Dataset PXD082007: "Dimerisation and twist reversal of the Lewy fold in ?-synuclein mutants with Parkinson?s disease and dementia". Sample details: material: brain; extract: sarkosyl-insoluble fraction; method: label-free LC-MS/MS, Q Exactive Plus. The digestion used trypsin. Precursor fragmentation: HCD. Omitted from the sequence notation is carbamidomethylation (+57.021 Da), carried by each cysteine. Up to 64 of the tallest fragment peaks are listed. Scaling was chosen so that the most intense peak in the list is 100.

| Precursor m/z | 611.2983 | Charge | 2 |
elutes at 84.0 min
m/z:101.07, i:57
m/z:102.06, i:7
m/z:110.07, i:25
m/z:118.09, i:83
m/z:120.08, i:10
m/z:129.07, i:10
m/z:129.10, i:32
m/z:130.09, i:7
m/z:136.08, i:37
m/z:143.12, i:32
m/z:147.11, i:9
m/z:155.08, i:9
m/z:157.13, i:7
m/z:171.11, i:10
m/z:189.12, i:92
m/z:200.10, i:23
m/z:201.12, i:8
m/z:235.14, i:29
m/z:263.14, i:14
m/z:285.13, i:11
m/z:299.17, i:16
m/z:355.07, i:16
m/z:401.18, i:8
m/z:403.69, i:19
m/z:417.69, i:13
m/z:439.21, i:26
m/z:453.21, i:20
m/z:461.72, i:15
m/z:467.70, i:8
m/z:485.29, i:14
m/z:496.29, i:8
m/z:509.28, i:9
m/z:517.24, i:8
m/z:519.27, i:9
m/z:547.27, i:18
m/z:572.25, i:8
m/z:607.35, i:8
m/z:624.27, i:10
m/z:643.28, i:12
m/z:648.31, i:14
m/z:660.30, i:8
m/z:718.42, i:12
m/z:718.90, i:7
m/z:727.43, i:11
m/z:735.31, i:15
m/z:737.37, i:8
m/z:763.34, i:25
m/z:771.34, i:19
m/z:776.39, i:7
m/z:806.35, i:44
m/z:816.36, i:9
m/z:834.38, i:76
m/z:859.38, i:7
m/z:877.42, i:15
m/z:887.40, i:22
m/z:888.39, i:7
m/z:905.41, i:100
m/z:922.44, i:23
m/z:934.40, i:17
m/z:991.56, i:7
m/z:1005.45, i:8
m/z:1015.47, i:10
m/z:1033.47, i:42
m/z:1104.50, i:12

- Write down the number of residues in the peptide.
  It contains 11 residues.

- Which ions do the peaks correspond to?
  y1 +V at 118.09 | y2 +A at 189.12 | b2 +VY at 263.14 | b4 +FH at 547.27 | b5 +T at 648.31 | b6 +D at 763.34 | b7 +A at 834.38 | b7²⁺ at 417.69 | b8 +A at 905.41 | b8²⁺ at 453.21 | b9 +Q at 1033.47 | b9²⁺ at 517.24 | b10 +A at 1104.50 | y2-H2O at 171.11 | y3-H2O at 299.17 | b7-H2O at 816.36 | b8-H2O at 887.40 | b9-H2O at 1015.47 | a2 at 235.14 | a4 at 519.27 | a8 at 877.42 | internal AQ at 200.10 | internal FH at 285.13 | imm(Q) at 101.07 | imm(H) at 110.07 | imm(F) at 120.08 | imm(Y) at 136.08

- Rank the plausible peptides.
  VYFHTDAAQAV, confident, 99%

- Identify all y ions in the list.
  y1 and y2.

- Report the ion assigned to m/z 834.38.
  That peak, m/z 834.38, is b7: the first 7 residues (VYFHTDA), charge 1+.

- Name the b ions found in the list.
  b2, b4, b5, b6, b7, b8, b9 and b10.

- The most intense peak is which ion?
  That peak, m/z 905.41, is b8: the first 8 residues (VYFHTDAA), charge 1+.